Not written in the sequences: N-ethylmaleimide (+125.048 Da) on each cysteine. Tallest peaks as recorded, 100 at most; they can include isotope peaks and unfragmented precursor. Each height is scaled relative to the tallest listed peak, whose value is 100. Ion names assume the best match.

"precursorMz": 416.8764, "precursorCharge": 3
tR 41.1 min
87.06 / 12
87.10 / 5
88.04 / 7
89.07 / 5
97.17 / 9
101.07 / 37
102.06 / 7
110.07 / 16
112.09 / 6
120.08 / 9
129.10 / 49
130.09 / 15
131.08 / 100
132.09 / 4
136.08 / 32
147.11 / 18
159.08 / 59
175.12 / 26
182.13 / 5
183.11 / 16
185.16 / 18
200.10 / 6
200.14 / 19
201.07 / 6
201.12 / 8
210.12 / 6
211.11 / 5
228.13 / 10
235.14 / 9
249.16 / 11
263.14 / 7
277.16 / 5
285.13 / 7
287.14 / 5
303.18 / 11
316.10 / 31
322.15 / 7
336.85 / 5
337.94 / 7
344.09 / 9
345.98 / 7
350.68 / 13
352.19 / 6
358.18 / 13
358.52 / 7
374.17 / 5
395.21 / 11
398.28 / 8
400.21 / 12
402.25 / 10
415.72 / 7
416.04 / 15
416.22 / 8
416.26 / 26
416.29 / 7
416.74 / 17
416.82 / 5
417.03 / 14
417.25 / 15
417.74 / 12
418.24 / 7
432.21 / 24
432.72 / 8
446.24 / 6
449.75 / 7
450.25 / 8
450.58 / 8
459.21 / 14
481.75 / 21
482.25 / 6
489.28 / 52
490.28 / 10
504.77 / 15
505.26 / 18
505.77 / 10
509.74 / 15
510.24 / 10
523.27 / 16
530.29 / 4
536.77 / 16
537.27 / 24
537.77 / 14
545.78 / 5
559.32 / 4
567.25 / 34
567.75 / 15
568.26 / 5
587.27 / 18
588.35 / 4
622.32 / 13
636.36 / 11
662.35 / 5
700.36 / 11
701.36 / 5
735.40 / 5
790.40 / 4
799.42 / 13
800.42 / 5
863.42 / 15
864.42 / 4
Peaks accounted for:
y1 +R	175.12
y2 +M(+15.99)	322.15
y3 +H	459.21
y4 +Q	587.27
y5 +I	700.36
y5++	350.68
y6 +Y	863.42
y6++	432.21
y7++ +V	481.75
y8++ +Q	545.78
b2 +SA	159.08
b3 +Q	287.14
b6 +VYI	662.35
b7 +Q	790.40
y3-CH4SO	395.21
y4-CH4SO	523.27
y5-CH4SO	636.36
y6-CH4SO	799.42
y6-CH4SO++	400.21
y7-CH4SO++	449.75
y8-NH3++	537.27
a2	131.08
imm(Q)	101.07
imm(H)	110.07
imm(R-NH3)	112.09
imm(Y)	136.08
a2 isotope	132.09
y6++ isotope	432.72
y7-CH4SO++ isotope	450.25
y7++ isotope	482.25
y8-NH3++ isotope	537.77
y5 isotope	701.36
y6-CH4SO isotope	800.42
y6 isotope	864.42
Best hit: SAQVYIQHM(+15.99)R [0.99]
PTMs: oxidation on M9 | Elemental formula: C53H85N17O16S | Theoretical neutral mass: 1247.6081 Da | Precursor mass error: -0.6 ppm | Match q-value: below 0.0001 | Protein: Protein flightless-1 (fliI, Q24020) | Protein's organism: Drosophila melanogaster | Precursor neutral mass: 1247.607 Da | Order not fixed by the main ion series: S1-A2

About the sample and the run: The sample is from Drosophila melanogaster. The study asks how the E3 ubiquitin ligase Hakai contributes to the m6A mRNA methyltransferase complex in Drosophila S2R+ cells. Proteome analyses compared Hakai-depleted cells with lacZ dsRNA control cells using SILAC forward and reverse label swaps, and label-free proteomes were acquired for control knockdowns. S2R+ cells depleted by dsRNA over 6 days, MG132 for 6 h before RIPA lysis; SILAC heavy/light lysates mixed 1:1, in-gel trypsin digestion, C18 StageTips; LC-MS/MS on Q Exactive Plus, MaxQuant quantification. Sample details: strain: S2R+; material: cells; genotype: control knockdown (lacZ dsRNA). The enzyme used for digestion was trypsin. Instrument: Q Exactive Plus (fragmentation by HCD).